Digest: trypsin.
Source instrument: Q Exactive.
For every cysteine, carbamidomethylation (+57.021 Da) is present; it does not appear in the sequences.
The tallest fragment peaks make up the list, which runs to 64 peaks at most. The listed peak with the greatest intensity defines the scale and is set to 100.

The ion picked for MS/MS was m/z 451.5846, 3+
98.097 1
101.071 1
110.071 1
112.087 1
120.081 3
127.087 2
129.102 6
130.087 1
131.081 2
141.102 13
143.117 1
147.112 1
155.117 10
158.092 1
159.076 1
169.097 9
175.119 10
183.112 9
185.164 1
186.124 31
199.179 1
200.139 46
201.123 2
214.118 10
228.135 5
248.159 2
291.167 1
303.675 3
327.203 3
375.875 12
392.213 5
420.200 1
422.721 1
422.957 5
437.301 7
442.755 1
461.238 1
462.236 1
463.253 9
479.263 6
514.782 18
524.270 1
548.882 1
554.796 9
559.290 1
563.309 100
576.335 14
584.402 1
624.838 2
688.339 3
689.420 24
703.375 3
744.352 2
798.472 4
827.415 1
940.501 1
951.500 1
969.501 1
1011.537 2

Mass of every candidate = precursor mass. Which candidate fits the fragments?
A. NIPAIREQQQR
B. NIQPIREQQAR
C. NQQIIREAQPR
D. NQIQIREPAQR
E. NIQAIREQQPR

A. b and y ions with a match: 8 for A, 3 for B, 1 for C, 1 for D and 3 for E.

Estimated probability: 0.99
Interpreted peaks: 175.119 [y1] | 559.290 [y4] | 688.339 [y5] | 422.721 [y6^2] | 479.263 [y7^2] | 514.782 [y8^2] | 563.309 [y9^2] | 375.875 [y9^3] | 228.135 [b2] | 158.092 [y1-NH3] | 827.415 [y6-NH3] | 940.501 [y7-NH3] | 1011.537 [y8-NH3] | 554.796 [y9-NH3^2] | 200.139 [a2] | 141.102 [internal PA-CO] | 169.097 [internal PA] | 101.071 [imm(Q)] | 112.087 [imm(R-NH3)]